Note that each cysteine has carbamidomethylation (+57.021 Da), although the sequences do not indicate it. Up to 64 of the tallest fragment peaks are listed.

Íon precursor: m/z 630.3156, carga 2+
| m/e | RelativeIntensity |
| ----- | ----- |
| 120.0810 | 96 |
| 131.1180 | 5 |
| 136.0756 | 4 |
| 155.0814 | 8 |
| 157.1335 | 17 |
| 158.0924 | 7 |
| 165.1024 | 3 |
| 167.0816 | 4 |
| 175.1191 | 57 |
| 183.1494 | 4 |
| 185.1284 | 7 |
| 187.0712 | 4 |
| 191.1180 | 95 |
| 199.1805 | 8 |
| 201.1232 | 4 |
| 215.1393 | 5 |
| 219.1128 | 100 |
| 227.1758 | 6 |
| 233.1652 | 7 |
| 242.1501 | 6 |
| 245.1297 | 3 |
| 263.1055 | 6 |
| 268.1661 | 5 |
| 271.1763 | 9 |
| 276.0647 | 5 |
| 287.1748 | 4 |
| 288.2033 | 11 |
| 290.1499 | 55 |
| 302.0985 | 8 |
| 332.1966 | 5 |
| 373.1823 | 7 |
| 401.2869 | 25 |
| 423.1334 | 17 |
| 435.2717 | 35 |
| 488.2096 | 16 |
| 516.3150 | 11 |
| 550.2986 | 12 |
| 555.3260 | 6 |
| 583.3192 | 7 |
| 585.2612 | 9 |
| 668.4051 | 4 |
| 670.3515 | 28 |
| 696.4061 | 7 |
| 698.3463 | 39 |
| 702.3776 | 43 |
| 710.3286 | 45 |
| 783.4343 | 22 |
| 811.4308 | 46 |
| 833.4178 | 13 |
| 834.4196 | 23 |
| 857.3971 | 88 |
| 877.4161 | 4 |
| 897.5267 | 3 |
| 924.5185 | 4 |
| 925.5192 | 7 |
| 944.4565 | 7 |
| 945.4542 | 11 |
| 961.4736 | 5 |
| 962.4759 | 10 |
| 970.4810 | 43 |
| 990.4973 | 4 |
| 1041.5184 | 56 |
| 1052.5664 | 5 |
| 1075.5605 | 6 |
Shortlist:
* AFALFCDFLR [99%]
Mods: only the fixed ones
Monoisotopic mass: 1258.6169 Da
Error: -0.2 ppm
Explained intensity: 62%
Cleavages seen: 8 of 9
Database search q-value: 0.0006
Measured neutral mass: 1258.617 Da
Order taken from the database: A1-F2
Peak identities:
175.1191  y1
288.2033  y2
435.2717  y3
857.3971  y6
970.4810  y7
1041.5184  y8
219.1128  b2
290.1499  b3
550.2986  b5
710.3286  b6
158.0924  y1-17
271.1763  y2-17
191.1180  a2
157.1335  internal AL-28
185.1284  internal AL
276.0647  internal CD
332.1966  internal FAL
423.1334  internal FCD
120.0810  imm. F

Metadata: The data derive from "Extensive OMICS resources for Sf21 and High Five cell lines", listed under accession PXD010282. Species listed for the study: Spodoptera frugiperda and Trichoplusia ni. Sample conditions: strain: Sf21; material: cells; extract: tryptic peptides, high pH reversed-phase prefractionated; method: MaxQuant Andromeda peak list, HCD FTMS. Digested with trypsin. Where isotope peaks gave a fragment's charge, it was converted to its singly charged m/z.